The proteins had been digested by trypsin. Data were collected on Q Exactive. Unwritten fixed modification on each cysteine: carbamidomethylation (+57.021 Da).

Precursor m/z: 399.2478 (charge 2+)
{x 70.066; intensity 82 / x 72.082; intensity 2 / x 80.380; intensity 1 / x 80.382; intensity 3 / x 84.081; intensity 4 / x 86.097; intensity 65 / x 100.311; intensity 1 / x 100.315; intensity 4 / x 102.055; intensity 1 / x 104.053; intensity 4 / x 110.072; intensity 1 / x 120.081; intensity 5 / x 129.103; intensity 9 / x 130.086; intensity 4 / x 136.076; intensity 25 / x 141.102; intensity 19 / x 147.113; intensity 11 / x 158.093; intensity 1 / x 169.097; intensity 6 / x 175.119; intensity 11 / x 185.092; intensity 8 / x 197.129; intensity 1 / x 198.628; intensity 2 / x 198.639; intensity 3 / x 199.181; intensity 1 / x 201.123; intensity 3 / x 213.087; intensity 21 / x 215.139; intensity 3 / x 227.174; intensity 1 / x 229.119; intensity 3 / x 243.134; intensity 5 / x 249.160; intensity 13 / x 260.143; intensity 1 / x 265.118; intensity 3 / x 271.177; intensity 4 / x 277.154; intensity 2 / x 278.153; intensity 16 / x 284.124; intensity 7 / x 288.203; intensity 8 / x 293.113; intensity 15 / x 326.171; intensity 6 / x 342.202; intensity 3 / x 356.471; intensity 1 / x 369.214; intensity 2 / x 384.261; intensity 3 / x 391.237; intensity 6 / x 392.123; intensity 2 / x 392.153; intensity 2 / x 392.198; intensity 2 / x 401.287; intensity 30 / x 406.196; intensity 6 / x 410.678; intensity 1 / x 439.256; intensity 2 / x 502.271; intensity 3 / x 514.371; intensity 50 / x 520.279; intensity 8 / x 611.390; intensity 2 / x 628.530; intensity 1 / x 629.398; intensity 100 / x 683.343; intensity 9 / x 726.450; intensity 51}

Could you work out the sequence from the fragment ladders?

The precursor appears at m/z 399.2478 with charge 2+; its neutral mass is 796.481 Da.

The y ions, taken from the C-terminus, build up from water plus a proton (19.018):
y1 175.119: +156.101 = R
y2 288.203: +113.084 = L/I
y3 401.287: +113.084 = L/I
y4 514.371: +113.084 = L/I
y5 629.398: +115.027 = D
y6 726.450: +97.052 = P
The whole peptide (MH+) lies 71.04 above the last y ion, matching A

b series read N-terminus first; origin at a proton (1.007):
b2 169.097: +168.090 = possibly A + P
b3 284.124: +115.027 = D

The matched sequence, APDIIIR, has a theoretical mass of 796.481 Da. Caveat: nothing in these steps tells L from I.

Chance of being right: 99%
Interpreted peaks: immonium P 70.07, immonium L/I 86.10, a2 141.10, y1-NH3 158.09, b2 169.10, y1 175.12, int(PD-CO) 185.09, int(II-CO) 199.18, int(DI-CO) 201.12, int(PD) 213.09, int(II) 227.17, int(DI) 229.12, y2-NH3 271.18, b3 284.12, y2 288.20, int(PDI) 326.17, int(DII) 342.20, y3-NH3 384.26, y3 401.29, int(PDII) 439.26, y4 514.37, y5-H2O 611.39, y5 629.40, y6 726.45